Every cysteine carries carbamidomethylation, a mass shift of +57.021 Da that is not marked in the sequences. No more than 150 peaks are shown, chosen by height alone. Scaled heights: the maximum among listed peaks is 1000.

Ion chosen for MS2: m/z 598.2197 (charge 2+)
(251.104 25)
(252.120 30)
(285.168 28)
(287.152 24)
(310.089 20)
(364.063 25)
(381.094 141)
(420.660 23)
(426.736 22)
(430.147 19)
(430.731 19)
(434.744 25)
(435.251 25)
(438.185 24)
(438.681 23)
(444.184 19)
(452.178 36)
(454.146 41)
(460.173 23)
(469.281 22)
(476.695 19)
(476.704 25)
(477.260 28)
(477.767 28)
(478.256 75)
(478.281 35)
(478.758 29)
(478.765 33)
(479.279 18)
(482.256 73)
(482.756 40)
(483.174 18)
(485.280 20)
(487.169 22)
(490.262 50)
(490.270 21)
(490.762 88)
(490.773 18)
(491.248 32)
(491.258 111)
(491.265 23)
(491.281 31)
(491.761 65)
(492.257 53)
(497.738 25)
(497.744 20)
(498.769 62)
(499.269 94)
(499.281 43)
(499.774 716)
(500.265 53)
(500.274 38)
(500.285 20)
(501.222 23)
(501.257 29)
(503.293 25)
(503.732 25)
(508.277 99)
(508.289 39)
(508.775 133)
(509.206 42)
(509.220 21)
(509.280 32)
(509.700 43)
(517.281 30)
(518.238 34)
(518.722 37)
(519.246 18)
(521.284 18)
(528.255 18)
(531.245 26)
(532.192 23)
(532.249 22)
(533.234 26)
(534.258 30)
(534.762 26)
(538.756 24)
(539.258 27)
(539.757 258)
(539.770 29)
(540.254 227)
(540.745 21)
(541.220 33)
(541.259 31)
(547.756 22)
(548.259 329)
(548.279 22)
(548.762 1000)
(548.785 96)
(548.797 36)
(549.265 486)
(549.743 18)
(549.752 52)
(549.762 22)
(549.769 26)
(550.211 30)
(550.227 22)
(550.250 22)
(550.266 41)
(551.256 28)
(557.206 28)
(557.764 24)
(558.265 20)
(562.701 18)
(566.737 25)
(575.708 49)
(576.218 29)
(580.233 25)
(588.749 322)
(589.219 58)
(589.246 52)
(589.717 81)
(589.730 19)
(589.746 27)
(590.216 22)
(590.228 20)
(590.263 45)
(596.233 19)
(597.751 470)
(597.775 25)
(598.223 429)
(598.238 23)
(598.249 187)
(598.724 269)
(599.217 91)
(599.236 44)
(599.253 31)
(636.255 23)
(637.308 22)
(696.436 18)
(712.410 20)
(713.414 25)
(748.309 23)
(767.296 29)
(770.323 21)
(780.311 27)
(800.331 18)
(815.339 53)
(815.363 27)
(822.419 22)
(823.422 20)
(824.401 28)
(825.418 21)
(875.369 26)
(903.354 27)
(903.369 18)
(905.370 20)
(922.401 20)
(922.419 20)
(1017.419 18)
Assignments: none
Candidate peptides: unknown
Precursor neutral mass: 1194.425 Da

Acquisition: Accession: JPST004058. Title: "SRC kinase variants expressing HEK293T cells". Sample source (organism): Homo sapiens. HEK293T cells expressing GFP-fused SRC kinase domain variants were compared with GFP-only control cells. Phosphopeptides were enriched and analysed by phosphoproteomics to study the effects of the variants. Recorded for this sample: strain: HEK293T; material: cell lysate; extract: TiO2 phosphopeptide enrichment. For digestion, trypsin was used.